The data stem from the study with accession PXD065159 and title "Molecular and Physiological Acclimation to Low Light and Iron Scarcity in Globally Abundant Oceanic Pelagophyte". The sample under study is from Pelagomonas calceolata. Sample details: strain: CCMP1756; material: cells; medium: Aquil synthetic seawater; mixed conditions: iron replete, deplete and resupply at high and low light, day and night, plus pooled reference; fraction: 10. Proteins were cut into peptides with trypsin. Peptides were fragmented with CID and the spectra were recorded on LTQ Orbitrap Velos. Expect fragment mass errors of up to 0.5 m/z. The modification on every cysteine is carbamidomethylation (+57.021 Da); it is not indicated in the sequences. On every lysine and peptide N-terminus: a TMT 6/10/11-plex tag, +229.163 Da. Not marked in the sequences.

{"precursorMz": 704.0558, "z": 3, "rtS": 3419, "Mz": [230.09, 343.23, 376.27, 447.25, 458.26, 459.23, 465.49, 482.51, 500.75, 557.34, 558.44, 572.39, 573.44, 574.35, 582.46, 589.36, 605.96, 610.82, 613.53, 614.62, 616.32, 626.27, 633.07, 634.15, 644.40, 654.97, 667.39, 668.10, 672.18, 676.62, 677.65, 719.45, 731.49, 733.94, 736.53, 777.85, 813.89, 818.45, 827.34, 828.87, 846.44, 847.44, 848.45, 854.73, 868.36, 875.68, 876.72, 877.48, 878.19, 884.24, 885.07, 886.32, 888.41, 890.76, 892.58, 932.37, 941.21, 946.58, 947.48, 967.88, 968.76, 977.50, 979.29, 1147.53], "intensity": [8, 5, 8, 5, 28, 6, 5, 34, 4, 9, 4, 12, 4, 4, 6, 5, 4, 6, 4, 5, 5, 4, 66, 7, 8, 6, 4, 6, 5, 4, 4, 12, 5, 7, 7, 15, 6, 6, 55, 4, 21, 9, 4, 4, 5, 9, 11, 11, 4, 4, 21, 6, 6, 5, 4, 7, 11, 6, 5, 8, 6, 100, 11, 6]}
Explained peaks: 376.27 y1 +K, 589.36 y3 +GR, 736.53 y4 +F, 892.58 y6 +GV, 482.51 y7++ +A, 582.46 y9++ +AE, 633.07 y10++ +T, 733.94 y12++ +SD, 777.85 y13++ +S, 827.34 y14++ +V, 343.23 b1 +L, 458.26 b2 +D, 230.09 b2++, 557.34 b3 +V, 644.40 b4 +S, 731.49 b5 +S, 846.44 b6 +D, 1147.53 b9 +TAE, 572.39 y3-NH3, 719.45 y4-NH3, 946.58 y7-NH3, 875.68 y15-H2O++, 459.23 b2 M+1, 558.44 b3 M+1, 573.44 y3-NH3 M+1, 847.44 b6 M+1
Potential peptides:
- LDVSSDTAEAGVFGRK (prob. 0.99)
Molecular formula: C86[13C]8H154N22[15N]2O30; Calculated monoisotopic mass: 2109.1472 Da; Error: -0.8 ppm; Explained intensity: 52%; Backbone bonds with an ion: 12 of 15; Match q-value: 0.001; Measured neutral mass: 2109.146 Da; Residues the ladder does not order: A8-E9, G11-V12, G14-R15